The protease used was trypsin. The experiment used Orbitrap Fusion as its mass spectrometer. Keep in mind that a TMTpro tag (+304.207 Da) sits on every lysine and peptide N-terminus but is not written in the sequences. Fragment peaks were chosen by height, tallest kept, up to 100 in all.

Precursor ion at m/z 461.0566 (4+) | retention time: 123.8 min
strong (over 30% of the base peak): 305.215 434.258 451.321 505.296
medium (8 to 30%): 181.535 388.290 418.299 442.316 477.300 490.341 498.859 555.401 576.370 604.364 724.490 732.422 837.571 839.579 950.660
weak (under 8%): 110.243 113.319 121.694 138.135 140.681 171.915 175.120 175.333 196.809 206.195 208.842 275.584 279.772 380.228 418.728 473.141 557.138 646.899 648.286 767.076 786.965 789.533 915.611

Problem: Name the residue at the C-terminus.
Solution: Residue: lysine (K).

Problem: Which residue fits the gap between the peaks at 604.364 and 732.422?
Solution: Measured gap 128.058 versus residue mass 128.059: a match to glutamine (Q).

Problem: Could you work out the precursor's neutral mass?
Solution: In daltons, 1840.197, from (m/z − 1.00728) × 4.

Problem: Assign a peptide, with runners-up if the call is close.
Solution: EAVQLLKK - 99%

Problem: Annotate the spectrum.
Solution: 451.321 [y1], 442.316 [y2²⁺], 498.859 [y3²⁺], 555.401 [y4²⁺], 434.258 [b1], 505.296 [b2], 604.364 [b3], 732.422 [b4], 490.341 [y3-NH3²⁺], 477.300 [a2], 576.370 [a3], 305.215 [tag ion]

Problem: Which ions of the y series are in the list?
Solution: y1, y2, y3 and y4.

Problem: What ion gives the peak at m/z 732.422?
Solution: Peak at m/z 732.422, assigned b4: the first 4 residues (EAVQ), charge 1+.